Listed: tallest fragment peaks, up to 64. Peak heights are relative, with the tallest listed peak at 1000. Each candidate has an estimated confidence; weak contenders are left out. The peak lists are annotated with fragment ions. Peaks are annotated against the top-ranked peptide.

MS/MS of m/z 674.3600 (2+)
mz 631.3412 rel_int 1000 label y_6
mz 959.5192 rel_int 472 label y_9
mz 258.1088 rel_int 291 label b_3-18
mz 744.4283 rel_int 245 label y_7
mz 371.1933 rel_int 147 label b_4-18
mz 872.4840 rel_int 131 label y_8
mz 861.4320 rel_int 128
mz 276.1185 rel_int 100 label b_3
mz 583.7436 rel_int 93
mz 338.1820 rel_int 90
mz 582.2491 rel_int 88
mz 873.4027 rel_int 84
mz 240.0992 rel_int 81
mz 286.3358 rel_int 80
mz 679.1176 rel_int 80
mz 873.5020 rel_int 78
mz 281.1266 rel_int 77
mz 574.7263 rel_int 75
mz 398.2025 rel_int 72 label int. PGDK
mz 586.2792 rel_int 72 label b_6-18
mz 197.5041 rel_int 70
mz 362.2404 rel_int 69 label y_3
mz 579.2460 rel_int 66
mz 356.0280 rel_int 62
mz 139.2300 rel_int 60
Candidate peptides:
1) SSTLSQLPGDKSK - 0.99
Modified residues: none
Formula: C56H98N16O22
Theoretical neutral mass: 1346.7042 Da
Mass error: +1.0 ppm
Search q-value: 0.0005
Protein match: C-Jun-amino-terminal kinase-interacting protein 4 (SPAG9, O60271)
Order not fixed by the main ion series: S1-T3, P8-D10, K11-K13

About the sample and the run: The origin of the sample is Homo sapiens. Coomassie-stained gel slices destained, reduced (DTT), alkylated (iodoacetamide), trypsin-digested overnight; peptides on Acclaim PepMap C18 nano-column, EASY-nLC 1200, Orbitrap Exploris 480 with FAIMS (CV -45 V), DDA, HCD NCE 29%. Sample details: strain: HEK293T; material: cells; extract: in-gel tryptic digest of gel slices. Peptides were produced with trypsin as the protease. The method of fragmentation was HCD.